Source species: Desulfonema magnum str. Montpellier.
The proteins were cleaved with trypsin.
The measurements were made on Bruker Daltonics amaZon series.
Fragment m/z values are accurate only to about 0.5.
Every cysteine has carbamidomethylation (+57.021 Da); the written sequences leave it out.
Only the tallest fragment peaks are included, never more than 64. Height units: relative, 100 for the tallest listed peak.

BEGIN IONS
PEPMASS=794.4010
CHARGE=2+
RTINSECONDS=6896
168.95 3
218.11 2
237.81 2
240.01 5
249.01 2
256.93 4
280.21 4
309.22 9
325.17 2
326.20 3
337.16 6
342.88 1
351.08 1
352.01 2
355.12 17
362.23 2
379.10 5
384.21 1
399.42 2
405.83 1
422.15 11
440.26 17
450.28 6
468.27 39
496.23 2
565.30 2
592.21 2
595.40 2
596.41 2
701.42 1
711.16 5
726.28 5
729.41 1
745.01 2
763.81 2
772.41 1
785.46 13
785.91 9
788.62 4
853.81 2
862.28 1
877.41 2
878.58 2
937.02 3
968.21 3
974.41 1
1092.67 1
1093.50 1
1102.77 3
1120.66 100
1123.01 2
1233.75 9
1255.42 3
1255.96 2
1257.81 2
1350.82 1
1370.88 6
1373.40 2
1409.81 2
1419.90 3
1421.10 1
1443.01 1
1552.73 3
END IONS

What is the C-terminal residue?
Lysine [K].

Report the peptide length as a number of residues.
15 residues long.

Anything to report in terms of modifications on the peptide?
Nope.

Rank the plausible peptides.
{"PAADLPPSLMVYDAK": 0.99}

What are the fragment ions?
1120.66: y(10)
468.27: b(5)
355.12: b(4)
440.26: a(5)
785.46: precursor-H2O 2+
1233.75: y(11)
1370.88: b(13)
337.16: b(4)-H2O
450.28: b(5)-H2O
726.28: y(6)
240.01: b(3)
1419.90: y(13)
1255.42: b(12)
168.95: b(2)
565.30: b(6)
496.23: y(4)

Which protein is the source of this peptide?
4-hydroxybenzoyl-CoA reductase, beta subunit (hcrB, A0A975BX01), residues 121 to 135.

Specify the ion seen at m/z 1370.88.
That peak, m/z 1370.88, is b(13): the first 13 residues (PAADLPPSLMVYD), charge 1+.

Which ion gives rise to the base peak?
At m/z 1120.66: y(10), corresponding to the last 10 residues (PPSLMVYDAK), charge 1+.

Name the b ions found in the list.
b2, b3, b4, b5, b6, b12 and b13.